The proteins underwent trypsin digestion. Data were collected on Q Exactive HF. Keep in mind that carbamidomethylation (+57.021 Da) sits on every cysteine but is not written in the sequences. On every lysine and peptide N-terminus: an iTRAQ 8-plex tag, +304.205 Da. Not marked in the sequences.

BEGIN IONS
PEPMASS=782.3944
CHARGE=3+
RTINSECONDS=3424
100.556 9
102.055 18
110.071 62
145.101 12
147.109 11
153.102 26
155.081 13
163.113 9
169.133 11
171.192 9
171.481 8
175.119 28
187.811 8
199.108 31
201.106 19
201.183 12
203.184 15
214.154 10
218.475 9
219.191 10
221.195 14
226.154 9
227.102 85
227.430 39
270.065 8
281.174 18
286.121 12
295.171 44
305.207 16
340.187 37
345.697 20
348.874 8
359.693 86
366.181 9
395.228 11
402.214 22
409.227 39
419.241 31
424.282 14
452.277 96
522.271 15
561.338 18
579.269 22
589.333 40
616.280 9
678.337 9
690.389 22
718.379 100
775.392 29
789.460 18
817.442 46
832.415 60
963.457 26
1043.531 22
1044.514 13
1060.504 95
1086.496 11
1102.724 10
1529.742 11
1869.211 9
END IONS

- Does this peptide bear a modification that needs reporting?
  No, none to report.

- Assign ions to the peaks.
  175.119 (y(1) +R), 419.241 (y(3) +PF), 579.269 (y(4) +C), 678.337 (y(5) +V), 775.392 (y(6) +P), 832.415 (y(7) +G), 963.457 (y(8) +M), 1060.504 (y(9) +P), 452.277 (b(1) +F), 589.333 (b(2) +H), 295.171 (b(2) 2+), 718.379 (b(3) +E), 359.693 (b(3) 2+), 817.442 (b(4) +V), 409.227 (b(4) 2+), 1043.531 (b(6) +PE), 522.271 (b(6) 2+), 402.214 (y(3)-NH3), 424.282 (a(1)), 561.338 (a(2)), 690.389 (a(3)), 155.081 (GP internal), 199.108 (PE-CO internal), 227.102 (PE internal), 286.121 (PMG internal), 340.187 (PEL internal), 102.055 (immonium E), 110.071 (immonium H)

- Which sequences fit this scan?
  FHEVPELEPMGPVCPFR
Match probability: 0.99
Could also be: none